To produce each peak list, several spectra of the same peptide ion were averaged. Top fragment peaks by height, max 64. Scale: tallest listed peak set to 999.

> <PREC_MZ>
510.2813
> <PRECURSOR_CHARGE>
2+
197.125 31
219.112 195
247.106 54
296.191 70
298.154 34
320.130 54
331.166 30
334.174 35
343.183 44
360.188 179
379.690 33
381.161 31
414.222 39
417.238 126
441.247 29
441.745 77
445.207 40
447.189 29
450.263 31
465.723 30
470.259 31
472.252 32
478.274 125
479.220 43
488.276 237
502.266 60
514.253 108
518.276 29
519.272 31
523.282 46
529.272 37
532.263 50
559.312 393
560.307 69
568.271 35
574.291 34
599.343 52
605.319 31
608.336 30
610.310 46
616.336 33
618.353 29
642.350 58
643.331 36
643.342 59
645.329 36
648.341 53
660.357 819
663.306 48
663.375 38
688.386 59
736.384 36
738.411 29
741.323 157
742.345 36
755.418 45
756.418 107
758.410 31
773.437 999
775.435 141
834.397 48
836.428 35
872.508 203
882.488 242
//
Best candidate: M[Oxidation]VITAAGNVK (high, 99%)
PTMs: oxidation on M1
Monoisotopic mass: 1018.5481 Da
Share of listed intensity explained: 64%
Bonds covered: 6 of 9
Peak labels: {"y4": 417.24, "y5": 488.28, "y6": 559.31, "y7": 660.36, "y8": 773.44, "y9": 872.51, "b2": 247.11, "b3": 360.19, "b5": 532.26, "y7-18": 642.35, "y7-17": 643.34, "y8-18": 755.42, "y8-17": 756.42, "b3-64": 296.19, "b5-18": 514.25, "a2": 219.11, "parent-64(2+)": 478.27, "y6 M+1": 560.31}

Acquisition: The sample originates from Zea mays. Peptide fragmentation: CID.